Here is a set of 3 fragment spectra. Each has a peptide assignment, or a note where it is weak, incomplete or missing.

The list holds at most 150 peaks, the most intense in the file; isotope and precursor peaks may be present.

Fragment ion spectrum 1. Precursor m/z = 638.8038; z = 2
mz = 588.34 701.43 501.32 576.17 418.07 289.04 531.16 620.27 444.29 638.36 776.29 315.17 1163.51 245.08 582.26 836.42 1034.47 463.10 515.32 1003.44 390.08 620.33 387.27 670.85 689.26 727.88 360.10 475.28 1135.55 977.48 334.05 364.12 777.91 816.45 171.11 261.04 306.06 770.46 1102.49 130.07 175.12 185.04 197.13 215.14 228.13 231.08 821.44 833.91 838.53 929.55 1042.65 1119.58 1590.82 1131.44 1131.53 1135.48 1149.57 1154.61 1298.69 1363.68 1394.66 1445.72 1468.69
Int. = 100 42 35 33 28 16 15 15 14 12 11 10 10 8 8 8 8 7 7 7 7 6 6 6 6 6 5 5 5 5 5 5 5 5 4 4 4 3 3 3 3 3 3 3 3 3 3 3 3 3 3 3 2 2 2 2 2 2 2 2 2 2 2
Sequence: SSY(+79.97)LGISLSNR 45%; M(+15.99)C(+57.02)MHTVVLNR 10%; SS(+79.97)YLGISLSNR 5%
Peak identities (first sequence):
289.04,y(2)
390.08,a(3)
418.07,b(3)
531.16,b(4)
576.17,y(5)
588.34,b(5)
689.26,y(6)
701.43,b(6)
770.46,b(7)-H2O

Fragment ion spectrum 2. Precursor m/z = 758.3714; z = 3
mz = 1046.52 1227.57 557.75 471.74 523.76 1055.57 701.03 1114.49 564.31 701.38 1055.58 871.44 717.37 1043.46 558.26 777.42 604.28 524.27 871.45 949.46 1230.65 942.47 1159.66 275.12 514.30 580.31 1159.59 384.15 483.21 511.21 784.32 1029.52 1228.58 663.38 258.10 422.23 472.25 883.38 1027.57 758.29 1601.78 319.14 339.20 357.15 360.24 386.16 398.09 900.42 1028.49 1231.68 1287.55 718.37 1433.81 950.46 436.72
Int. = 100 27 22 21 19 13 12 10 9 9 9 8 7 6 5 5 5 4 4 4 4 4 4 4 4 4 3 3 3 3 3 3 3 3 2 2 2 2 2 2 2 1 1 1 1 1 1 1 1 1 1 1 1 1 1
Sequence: KELADQLMGQIVPLSLQM(+15.99)Y(+79.97) 25%; SC(+57.02)ARTYSGYIVNGQRFHTR 10%; KELADQLMGQIVPLS(+79.97)LQM(+15.99)Y 10%; STVGEALPKYLFETQMDESK 5%
Peak identities (first sequence):
258.10,b(2)
557.75,b(10)^2+
1029.52,y(8)-NH3
1046.52,y(8)
1114.49,b(10)
1159.66,y(9)
1227.57,b(11)
1228.58,b(11) iso1

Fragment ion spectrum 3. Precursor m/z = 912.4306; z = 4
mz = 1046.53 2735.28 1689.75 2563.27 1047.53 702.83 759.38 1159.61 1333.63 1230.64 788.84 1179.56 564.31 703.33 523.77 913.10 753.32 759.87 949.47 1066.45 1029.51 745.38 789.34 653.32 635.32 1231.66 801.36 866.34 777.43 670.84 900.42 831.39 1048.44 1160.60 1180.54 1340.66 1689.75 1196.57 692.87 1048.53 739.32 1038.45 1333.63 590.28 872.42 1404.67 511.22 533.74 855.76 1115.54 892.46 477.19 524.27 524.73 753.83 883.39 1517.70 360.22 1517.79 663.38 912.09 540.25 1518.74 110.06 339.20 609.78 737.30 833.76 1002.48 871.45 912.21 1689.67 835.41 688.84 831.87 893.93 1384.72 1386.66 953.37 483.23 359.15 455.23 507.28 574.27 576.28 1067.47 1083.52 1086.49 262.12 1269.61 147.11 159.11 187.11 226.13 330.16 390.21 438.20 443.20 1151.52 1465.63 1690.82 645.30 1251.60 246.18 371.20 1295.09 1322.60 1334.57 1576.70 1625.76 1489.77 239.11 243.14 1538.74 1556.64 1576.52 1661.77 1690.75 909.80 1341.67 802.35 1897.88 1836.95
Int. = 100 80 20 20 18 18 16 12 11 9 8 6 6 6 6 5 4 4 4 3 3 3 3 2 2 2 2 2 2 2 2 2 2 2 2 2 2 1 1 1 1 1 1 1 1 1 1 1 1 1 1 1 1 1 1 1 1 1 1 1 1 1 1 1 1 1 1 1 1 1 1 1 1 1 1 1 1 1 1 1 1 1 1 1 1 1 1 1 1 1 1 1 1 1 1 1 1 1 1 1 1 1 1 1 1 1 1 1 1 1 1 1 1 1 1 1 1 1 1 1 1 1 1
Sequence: SDLSDFNLGAHIT(+79.97)LPPRIITDYVGS(+79.97)PATDPM(+15.99)R selected as M+1 25%; S(+79.97)DLSDFNLGAHITLPPRIITDYVGS(+79.97)PATDPM(+15.99)R selected as M+1 15%; SDLSDFNLGAHIT(+79.97)LPPRIITDY(+79.97)VGSPATDPM(+15.99)R selected as M+1 10%; SDLS(+79.97)DFNLGAHITLPPRIITDYVGS(+79.97)PATDPM(+15.99)R selected as M+1 10%
Peak identities (first sequence):
635.32,y(5)
702.83,y(12)^2+
753.32,y(13)^2+
866.34,y(15)^2+
949.47,b(9)

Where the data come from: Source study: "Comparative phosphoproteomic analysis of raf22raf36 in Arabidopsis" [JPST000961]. Derived from Arabidopsis thaliana. The proteins underwent trypsin digestion. The spectra were recorded on TripleTOF 5600. Fragment masses are of low resolution, good to about 0.5 m/z.